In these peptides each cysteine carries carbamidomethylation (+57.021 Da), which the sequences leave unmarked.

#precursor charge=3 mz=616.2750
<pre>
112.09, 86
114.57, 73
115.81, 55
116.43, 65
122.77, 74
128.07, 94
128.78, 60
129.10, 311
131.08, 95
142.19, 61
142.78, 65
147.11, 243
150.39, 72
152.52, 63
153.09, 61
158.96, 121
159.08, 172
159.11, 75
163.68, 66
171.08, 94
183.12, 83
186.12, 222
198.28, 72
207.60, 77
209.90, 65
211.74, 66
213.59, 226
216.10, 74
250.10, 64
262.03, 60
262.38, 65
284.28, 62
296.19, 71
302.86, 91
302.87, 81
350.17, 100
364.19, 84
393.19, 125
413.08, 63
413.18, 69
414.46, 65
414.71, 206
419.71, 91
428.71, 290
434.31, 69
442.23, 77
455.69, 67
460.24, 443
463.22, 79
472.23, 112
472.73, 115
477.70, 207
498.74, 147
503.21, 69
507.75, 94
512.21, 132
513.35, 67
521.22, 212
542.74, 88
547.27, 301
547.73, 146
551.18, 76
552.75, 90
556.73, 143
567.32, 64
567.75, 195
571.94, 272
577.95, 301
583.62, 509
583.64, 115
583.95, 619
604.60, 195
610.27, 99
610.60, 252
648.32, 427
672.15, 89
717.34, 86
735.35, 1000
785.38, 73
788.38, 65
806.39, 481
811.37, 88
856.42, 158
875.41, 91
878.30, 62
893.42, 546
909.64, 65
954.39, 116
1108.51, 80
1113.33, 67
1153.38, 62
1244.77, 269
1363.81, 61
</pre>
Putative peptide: KGS[Phospho]KEESGASASTSPSEK
Confidence: medium, 80%
Lower-ranked matches: KGSKEES[Phospho]GASASTSPSEK [very low, 20%]
The doubt is over which residue is modified.
Source protein: OTU domain-containing protein 7A (OTUD7A, Q8TE49) | Location: 569-586 | Organism: Homo sapiens
Ions assigned (first sequence):
129.10 y1-H2O
131.08 internal AS-CO
147.11 y1
159.08 internal AS
186.12 b2
216.10 internal SGA
393.19 b8-H3PO4^2+
428.71 b9-H3PO4^2+
442.23 y4-H2O
460.24 y4
472.23 b10-H3PO4^2+
472.73 b10-H3PO4^2+ isotope
477.70 b9^2+
507.75 b11-H3PO4^2+
512.21 b10-H2O^2+
521.22 b10^2+
547.27 y5
547.73 b11-H2O^2+
556.73 b11^2+
583.62 precursor-H3PO4^3+
583.95 precursor-H3PO4^3+ isotope
610.60 precursor-NH3^3+
648.32 y6
717.34 y7-H2O
735.35 y7
785.38 b8-H3PO4
788.38 y8-H2O
806.39 y8
856.42 b9-H3PO4
875.41 y9-H2O
893.42 y9
954.39 b9
1108.51 y12

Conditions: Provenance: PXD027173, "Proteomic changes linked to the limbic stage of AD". The sample was sourced from Homo sapiens. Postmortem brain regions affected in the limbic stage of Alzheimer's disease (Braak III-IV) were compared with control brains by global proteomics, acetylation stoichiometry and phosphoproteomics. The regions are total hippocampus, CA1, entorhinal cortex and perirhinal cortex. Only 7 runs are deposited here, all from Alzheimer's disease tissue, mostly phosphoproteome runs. The sample: material: brain tissue, entorhinal cortex; clinical group: Alzheimer's disease (Braak stage III-IV); extract: Fe(III)-IMAC phosphopeptide enrichment. Protease for the digest: trypsin. The fragmentation method was HCD, and the measurements were made on Q Exactive HF.